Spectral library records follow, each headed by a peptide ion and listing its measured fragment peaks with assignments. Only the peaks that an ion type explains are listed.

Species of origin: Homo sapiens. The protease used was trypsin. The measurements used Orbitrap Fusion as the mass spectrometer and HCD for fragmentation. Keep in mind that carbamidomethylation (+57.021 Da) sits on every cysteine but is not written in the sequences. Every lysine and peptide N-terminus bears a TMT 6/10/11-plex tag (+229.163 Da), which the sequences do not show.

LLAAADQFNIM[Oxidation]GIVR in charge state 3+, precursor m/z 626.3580
101.071 22 imm Q
120.081 81 imm F
175.119 27 y1
230.170 41 intact tag
258.108 9 internal-AAD
274.188 15 y2
343.254 13 b1
444.292 32 y4
456.337 20 b2
527.329 28 y5-CH4SO
527.376 62 b3
591.329 39 y5
598.413 100 b4
640.417 20 y6-CH4SO
669.449 60 b5
704.414 26 y6
754.459 45 y7-CH4SO
784.477 65 b6
818.457 45 y7
901.528 31 y8-CH4SO
912.536 45 b7
965.520 21 y8
Match confidence: very strong, 99%

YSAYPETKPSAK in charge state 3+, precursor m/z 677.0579
136.076 6 imm Y
230.170 93 intact tag
365.239 12 a1
376.275 34 y1
393.233 24 b1
447.312 7 y2
480.264 13 b2
494.829 11 y5^2
523.309 16 a3
534.344 8 y3
545.355 32 y6^2
551.302 33 b3
631.398 100 y4
658.404 59 y8^2
671.055 19 prec-H2O^3
685.404 5 internal-PETK
699.888 49 b8^2
714.366 58 b4
739.935 14 y9^2
775.454 12 y10^2
809.963 22 y11-H2O^2
818.972 35 y11^2
819.472 39 y11^2 iso1
827.447 6 b11^2
940.460 21 b6
988.654 5 y5
1041.511 8 b7
1089.702 4 y6
1315.799 21 y8
Match confidence: very strong, 99%

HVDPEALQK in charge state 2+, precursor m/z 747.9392
230.170 32 intact tag
298.140 1 internal-PEA
339.234 8 a1
367.229 30 b1
376.276 12 y1
438.302 3 a2
466.297 17 b2
504.334 11 y2
581.325 89 b3
617.419 7 y3
688.456 10 y4
738.933 3 prec-H2O^2
739.433 5 prec-H2O^2 iso1
779.426 1 a5
807.422 5 b5
817.500 3 y5
850.460 2 a6
878.456 4 b6
896.538 2 y6-H2O
897.527 2 y6-NH3
914.552 100 y6
991.542 4 b7
1012.550 2 y7-NH3
1029.578 21 y7
1119.600 5 b8
1128.646 17 y8
Match confidence: very strong, 99%